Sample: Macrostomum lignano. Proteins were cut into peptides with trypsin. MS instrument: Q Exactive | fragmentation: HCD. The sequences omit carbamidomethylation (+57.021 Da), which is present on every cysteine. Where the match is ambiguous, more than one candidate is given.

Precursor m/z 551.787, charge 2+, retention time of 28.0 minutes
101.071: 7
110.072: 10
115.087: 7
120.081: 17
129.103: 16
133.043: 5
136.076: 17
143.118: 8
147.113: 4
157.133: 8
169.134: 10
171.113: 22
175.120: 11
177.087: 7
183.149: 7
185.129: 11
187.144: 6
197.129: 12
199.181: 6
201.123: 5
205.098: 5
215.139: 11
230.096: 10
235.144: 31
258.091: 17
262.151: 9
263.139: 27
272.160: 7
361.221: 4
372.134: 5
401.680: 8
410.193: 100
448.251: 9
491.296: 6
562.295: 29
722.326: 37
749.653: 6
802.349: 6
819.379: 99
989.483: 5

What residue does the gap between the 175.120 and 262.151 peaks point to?
For a gap of 87.031, the match is serine (S), with residue mass 87.032.

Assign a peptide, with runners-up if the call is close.
LGLPCNSVSR
Match confidence: very strong, 99%
Other possibilities: n/a

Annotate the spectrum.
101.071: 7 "none"
110.072: 10 "none"
115.087: 7 "none"
120.081: 17 "none"
129.103: 16 "none"
133.043: 5 "Imm-C(cam)"
136.076: 17 "none"
143.118: 8 "a2+"
147.113: 4 "none"
157.133: 8 "none"
169.134: 10 "none"
171.113: 22 "b2+"
175.120: 11 "y1+"
177.087: 7 "none"
183.149: 7 "none"
185.129: 11 "none"
187.144: 6 "none"
197.129: 12 "none"
199.181: 6 "none"
201.123: 5 "none"
205.098: 5 "none"
215.139: 11 "none"
230.096: 10 "internal PC-CO"
235.144: 31 "none"
258.091: 17 "internal PC"
262.151: 9 "y2+"
263.139: 27 "none"
272.160: 7 "none"
361.221: 4 "y3+"
372.134: 5 "internal PCN"
401.680: 8 "y7-NH3++"
410.193: 100 "y7++"
448.251: 9 "y4+"
491.296: 6 "none"
562.295: 29 "y5+"
722.326: 37 "y6+"
749.653: 6 "none"
802.349: 6 "y7-NH3+"
819.379: 99 "y7+"
989.483: 5 "y9+"

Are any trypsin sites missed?
No.